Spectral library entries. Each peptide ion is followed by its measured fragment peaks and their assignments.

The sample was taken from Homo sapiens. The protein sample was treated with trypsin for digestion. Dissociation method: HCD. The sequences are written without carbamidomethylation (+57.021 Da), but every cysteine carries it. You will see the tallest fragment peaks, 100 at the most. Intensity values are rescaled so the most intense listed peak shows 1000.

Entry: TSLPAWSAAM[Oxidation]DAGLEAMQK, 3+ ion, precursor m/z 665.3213
101.072: 59 = Q immonium
104.053: 63 = M immonium
115.087: 46 = internal AA-CO
116.071: 61
129.103: 145 = y1-H2O
130.066: 173
130.087: 129 = y1-NH3
138.055: 120
141.103: 147 = internal PA-CO
143.082: 65 = internal AA
143.118: 109 = internal GL-CO
147.113: 251 = y1
155.082: 40
159.077: 114 = internal SA
159.092: 462 = W immonium
161.092: 239 = a2
169.098: 321 = internal PA
171.077: 282 = b2-H2O
171.113: 106 = internal GL
186.124: 91
189.087: 448 = b2
199.071: 46
201.087: 40 = internal EA
202.054: 51
219.080: 99 = internal AM[Oxidation]
230.113: 83 = internal SAA
239.149: 50
240.135: 95
257.162: 172 = y2-H2O
258.145: 290 = y2-NH3
260.107: 112 = internal MQ
263.070: 225 = internal M[Oxidation]D
270.109: 49
275.172: 301 = y2
280.165: 51
282.182: 46 = internal LPA
284.161: 744 = b3-H2O
300.157: 43 = internal GLE
302.173: 73 = b3
309.156: 99
327.145: 57
327.181: 70
331.144: 48 = internal AMQ
334.107: 290 = internal AM[Oxidation]D
351.204: 99
355.177: 282 = internal PAW
366.164: 48
371.194: 100 = internal AGLE
377.150: 85 = internal SAAM[Oxidation]
398.704: 88
399.218: 41
405.144: 95 = internal AAM[Oxidation]D
406.212: 294 = y3
424.199: 70
426.238: 40
442.211: 145 = internal PAWS
443.222: 49
452.250: 59 = b5-H2O
456.224: 49
470.263: 63 = b5
474.167: 41
477.250: 449 = y4
492.177: 159
495.236: 95
502.234: 58
513.248: 95 = internal PAWSA
525.247: 54
537.283: 56
555.248: 61 = y10++
563.216: 42
584.284: 137 = internal PAWSAA
588.283: 75 = y5-H2O
606.293: 484 = y5
628.351: 44 = a6
638.331: 128 = b6-H2O
656.342: 88 = b6
678.252: 47
697.369: 47
719.377: 209 = y6
725.362: 68 = b7-H2O
731.321: 61
763.346: 50
776.398: 1000 = y7
796.400: 46 = b8-H2O
814.893: 48 = y16-CH4SO++
815.397: 77 = y16-CH4SO++ isotope
838.387: 42
846.345: 158
846.892: 108 = y16++
847.438: 306 = y8
849.435: 52
917.382: 51
962.463: 346 = y9
1045.500: 65 = y10-CH4SO
1109.498: 102 = y10
1116.540: 59 = y11-CH4SO
1180.537: 96 = y11
1251.575: 51 = y12
1275.598: 44
1338.612: 59 = y13
Chance of being right: 0.99

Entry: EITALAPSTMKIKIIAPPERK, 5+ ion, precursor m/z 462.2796
120.082: 25
129.053: 13
129.067: 24
129.104: 48 = y1-H2O
141.103: 18
145.098: 79
149.046: 14
157.098: 22
157.135: 75
167.057: 50
169.098: 14
173.094: 56
185.094: 26
185.130: 52
197.130: 104
199.182: 16
215.141: 75 = a2
223.065: 22
225.045: 21
225.125: 18 = b2-H2O
243.136: 18 = b2
268.131: 14
286.179: 31 = internal ITA
288.205: 13
299.065: 17
308.162: 51
313.688: 179 = y5++
326.174: 79 = b3-H2O
341.020: 64
343.001: 18
349.206: 22 = y6++
351.205: 25
352.563: 22
355.076: 12
359.031: 823
369.217: 13 = internal LAPS
379.200: 56
397.212: 89 = b4-H2O
401.218: 17
415.222: 54 = b4
428.013: 145
428.264: 89
429.093: 1000
432.261: 14 = y3
436.282: 20
441.272: 28
445.124: 350
447.104: 30
450.279: 29
468.250: 16
485.800: 26
498.270: 37
499.781: 16
506.821: 32
508.983: 16 = y13+++
510.299: 20 = b5-H2O
524.328: 12
527.650: 14
528.310: 36 = b5
529.315: 177 = y4
537.997: 27 = y14+++
538.333: 33 = y14+++ isotope
542.338: 100
545.282: 15 = internal PSTMK
558.338: 18
570.348: 164 = y15+++
577.857: 14
594.029: 47 = y16+++
594.690: 23
617.331: 17
626.368: 256 = y5
640.357: 13
697.405: 121 = y6
762.978: 22 = y13++
786.465: 13
798.525: 19
806.497: 34 = y14++
810.492: 61 = y7
855.017: 45 = y15++
856.040: 11
899.570: 34
923.576: 23 = y8
986.612: 32
1083.671: 17
Chance of being right: 0.99